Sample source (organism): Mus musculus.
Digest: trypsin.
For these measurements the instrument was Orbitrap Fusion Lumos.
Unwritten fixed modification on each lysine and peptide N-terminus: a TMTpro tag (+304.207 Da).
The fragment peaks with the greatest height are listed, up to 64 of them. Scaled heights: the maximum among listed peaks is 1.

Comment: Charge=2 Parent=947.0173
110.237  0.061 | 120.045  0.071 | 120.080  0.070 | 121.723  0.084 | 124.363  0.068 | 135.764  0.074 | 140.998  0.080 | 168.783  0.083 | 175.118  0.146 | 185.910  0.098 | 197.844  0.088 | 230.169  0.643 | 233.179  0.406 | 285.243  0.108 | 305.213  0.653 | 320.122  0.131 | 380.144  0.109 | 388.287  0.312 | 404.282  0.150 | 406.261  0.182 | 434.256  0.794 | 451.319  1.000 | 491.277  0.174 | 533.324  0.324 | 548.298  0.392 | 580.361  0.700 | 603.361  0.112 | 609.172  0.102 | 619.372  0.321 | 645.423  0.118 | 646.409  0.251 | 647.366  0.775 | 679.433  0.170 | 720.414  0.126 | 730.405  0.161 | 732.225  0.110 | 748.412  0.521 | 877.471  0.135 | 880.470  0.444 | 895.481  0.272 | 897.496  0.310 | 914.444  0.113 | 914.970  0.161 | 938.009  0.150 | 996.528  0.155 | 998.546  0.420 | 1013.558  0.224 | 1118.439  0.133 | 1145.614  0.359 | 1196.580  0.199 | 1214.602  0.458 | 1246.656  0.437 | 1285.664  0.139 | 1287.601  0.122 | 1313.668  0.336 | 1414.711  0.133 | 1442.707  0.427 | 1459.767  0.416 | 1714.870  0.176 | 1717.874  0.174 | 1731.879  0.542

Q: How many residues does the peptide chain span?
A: Residues: 11.

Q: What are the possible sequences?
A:
1. EGGVTFTW[+31.9898]VEK, probability 90%

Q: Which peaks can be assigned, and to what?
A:
120.080 → imm(F)
305.213 → intact tag
320.122 → int TW[+31.9898]
406.261 → a1
434.256 → b1
451.319 → y1
491.277 → b2
548.298 → b3
580.361 → y2
619.372 → a4
647.366 → b4
679.433 → y3
720.414 → a5
748.412 → b5
877.471 → b6-H2O
880.470 → y4-NH3
895.481 → b6
897.496 → y4
938.009 → precursor-H2O^2+
996.528 → b7
998.546 → y5
1145.614 → y6
1196.580 → b8-H2O
1214.602 → b8
1246.656 → y7
1285.664 → a9
1313.668 → b9
1414.711 → a10
1442.707 → b10
1459.767 → y10

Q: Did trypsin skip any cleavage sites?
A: No site was missed.

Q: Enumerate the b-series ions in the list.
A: b1, b2, b3, b4, b5, b6, b7, b8, b9 and b10.

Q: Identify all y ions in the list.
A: y1, y2, y3, y4, y5, y6, y7 and y10.

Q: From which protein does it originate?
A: Signal transducer and activator of transcription 3 (Stat3, P42227), residues 616 to 626.